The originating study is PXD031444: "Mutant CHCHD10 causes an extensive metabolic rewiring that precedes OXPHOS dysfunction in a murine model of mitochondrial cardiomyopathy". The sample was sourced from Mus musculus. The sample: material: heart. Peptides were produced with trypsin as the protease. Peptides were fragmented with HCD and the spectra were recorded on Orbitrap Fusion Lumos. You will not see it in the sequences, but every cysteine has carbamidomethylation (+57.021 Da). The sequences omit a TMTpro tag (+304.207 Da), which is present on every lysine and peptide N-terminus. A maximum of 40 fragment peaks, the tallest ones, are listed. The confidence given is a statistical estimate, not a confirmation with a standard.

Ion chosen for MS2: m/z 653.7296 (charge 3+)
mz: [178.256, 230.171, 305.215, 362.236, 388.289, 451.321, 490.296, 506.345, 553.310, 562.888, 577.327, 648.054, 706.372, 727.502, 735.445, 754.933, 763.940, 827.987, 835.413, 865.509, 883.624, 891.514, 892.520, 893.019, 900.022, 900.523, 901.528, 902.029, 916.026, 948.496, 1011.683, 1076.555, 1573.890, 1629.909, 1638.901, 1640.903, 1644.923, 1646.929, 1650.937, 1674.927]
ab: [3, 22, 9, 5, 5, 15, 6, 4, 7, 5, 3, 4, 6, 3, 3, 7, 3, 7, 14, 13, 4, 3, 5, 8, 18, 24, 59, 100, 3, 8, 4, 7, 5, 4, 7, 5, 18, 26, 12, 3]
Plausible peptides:
1) GQSEEIQKK - 99%
Modifications: only the fixed ones; Molecular formula: C67[13C]21H150N16[15N]6O26; Calculated monoisotopic mass: 1958.1618 Da; Intensity explained: 22%; Cleavages seen: 8 of 8; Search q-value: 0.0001; From protein: Large ribosomal subunit protein eL24 (Rpl24, Q8BP67); Residues: 62-70; Protein's organism: Mus musculus; Measured neutral mass: 1958.167 Da; Residues whose order the peaks leave open: none
Fragment ions: 451.321 = y1, 883.624 = y2, 1011.683 = y3, 506.345 = y3++, 562.888 = y4++, 735.445 = y7++, 362.236 = b1, 490.296 = b2, 577.327 = b3, 706.372 = b4, 835.413 = b5, 948.496 = b6, 1076.555 = b7, 754.933 = b8++, 648.054 = precursor-NH3+++, 305.215 = intact tag